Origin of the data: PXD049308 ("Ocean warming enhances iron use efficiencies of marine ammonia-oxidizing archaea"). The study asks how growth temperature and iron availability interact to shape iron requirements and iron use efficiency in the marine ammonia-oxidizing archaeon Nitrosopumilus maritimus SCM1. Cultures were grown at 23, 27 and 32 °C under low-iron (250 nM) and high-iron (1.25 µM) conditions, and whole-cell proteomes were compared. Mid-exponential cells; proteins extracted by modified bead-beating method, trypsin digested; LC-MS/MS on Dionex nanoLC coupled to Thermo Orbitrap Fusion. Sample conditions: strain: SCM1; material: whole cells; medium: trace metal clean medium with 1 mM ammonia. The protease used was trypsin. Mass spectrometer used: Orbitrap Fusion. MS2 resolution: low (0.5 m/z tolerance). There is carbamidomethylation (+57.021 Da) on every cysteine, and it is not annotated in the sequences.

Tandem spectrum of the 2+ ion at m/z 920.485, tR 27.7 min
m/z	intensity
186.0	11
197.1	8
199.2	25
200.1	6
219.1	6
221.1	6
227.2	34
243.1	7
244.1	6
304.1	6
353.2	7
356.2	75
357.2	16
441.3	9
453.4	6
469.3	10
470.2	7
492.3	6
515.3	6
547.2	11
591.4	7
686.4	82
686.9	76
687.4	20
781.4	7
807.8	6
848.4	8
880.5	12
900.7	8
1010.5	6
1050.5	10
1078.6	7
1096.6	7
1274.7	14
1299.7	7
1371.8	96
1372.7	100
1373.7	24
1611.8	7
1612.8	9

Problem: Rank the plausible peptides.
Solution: IIEIPPVETQEVSEEK
ID confidence: almost certain
Other candidates: none

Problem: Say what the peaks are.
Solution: a2 = 199.2, b2 = 227.2, b3 = 356.2, b3 13C = 357.2, a4 = 441.3, b4 = 469.3, y4 = 492.3, y5 = 591.4, y12^2 = 686.4, y7 = 848.4, y9 = 1078.6, y11 = 1274.7, y12 = 1371.8, y12 13C = 1372.7